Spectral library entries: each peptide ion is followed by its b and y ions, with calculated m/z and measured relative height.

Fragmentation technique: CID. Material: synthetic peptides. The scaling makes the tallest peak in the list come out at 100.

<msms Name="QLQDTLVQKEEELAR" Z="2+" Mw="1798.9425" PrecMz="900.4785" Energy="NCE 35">
<m_z>359.240 370.208 437.735 485.235 488.283 551.299 586.283 592.320 607.841 617.325 656.841 658.364 699.367 715.878 721.362 746.368 777.904 798.436 813.423 836.449 874.463 926.494 1002.521 1054.589 1101.590 1183.632 1214.674 1312.674 1315.722 1430.749 1441.717 1554.801 1558.807 1625.838 1671.891</m_z>
<intensity>16.2 4.2 1.0 6.4 21.4 37.2 2.7 0.4 4.7 32.3 4.0 100.0 6.9 8.7 1.1 47.6 1.7 10.6 3.2 19.5 60.0 2.8 82.8 2.7 75.0 6.4 30.9 5.6 50.3 21.7 4.2 2.1 10.8 3.0 0.1</intensity>
<ann>"y_3" "b_3" "y_7^2" "b_4" "y_4" "y_9^2" "b_5" "b_10^2" "y_10^2" "y_5" "b_11^2" "y_11^2" "b_6" "y_12^2" "b_12^2" "y_6" "b_13^2" "b_7" "b_14^2" "y_14^2" "y_7" "b_8" "y_8" "b_9" "y_9" "b_10" "y_10" "b_11" "y_11" "y_12" "b_12" "b_13" "y_13" "b_14" "y_14"</ann>
</msms>

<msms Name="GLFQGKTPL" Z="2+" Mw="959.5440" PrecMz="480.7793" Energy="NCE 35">
<m_z>171.113 229.155 258.163 316.182 318.181 322.192 330.202 395.727 415.232 446.240 452.269 458.297 503.261 515.319 631.356 643.377 732.404 790.446 829.457 903.530</m_z>
<intensity>2.6 63.9 0.3 0.7 17.1 1.7 12.4 100.0 73.0 17.9 31.7 26.5 2.9 43.8 11.0 22.1 80.5 7.3 7.8 0.1</intensity>
<ann>"b_2" "y_2" "y_5^2" "b_6^2" "b_3" "y_6^2" "y_3" "y_7^2" "b_8^2" "b_4" "y_8^2" "y_4" "b_5" "y_5" "b_6" "y_6" "b_7" "y_7" "b_8" "y_8"</ann>
</msms>

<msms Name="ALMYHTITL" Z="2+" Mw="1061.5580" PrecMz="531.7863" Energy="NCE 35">
<m_z>185.128 233.150 316.169 346.234 359.173 374.205 415.715 439.726 447.281 466.239 479.232 496.268 584.340 616.291 717.339 747.404 830.423 878.444 931.471 991.528</m_z>
<intensity>6.7 44.3 4.5 1.2 1.2 2.6 3.2 13.8 3.8 100.0 4.4 6.0 3.9 5.0 3.2 13.4 65.1 31.8 36.9 0.4</intensity>
<ann>"b_2" "y_2" "b_3" "y_3" "b_6^2" "y_6^2" "b_7^2" "y_7^2" "y_4" "b_8^2" "b_4" "y_8^2" "y_5" "b_5" "b_6" "y_6" "b_7" "y_7" "b_8" "y_8"</ann>
</msms>